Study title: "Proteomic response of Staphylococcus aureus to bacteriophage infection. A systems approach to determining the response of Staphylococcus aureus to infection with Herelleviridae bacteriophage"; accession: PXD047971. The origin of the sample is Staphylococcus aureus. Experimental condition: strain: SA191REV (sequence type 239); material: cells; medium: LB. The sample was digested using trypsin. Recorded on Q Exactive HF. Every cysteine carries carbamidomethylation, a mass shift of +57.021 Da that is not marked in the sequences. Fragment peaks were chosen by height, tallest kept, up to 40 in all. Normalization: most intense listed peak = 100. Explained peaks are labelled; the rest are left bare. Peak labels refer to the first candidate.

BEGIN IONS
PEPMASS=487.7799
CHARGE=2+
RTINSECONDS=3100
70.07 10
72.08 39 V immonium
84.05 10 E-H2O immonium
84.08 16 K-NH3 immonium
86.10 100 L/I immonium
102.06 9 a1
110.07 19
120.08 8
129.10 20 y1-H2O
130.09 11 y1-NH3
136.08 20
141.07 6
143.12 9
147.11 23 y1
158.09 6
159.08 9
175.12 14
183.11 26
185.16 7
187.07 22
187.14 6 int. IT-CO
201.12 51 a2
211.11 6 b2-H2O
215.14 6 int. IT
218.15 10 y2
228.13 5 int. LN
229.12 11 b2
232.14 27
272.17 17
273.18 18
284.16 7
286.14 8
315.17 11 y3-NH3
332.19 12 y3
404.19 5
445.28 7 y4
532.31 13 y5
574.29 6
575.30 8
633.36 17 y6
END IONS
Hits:
#1 EVITSLNAK, probability 0.99
Error: +0.9 ppm
Matched intensity: 60%
Bond coverage: 7 of 8
Order not shown by the fragments: E1-V2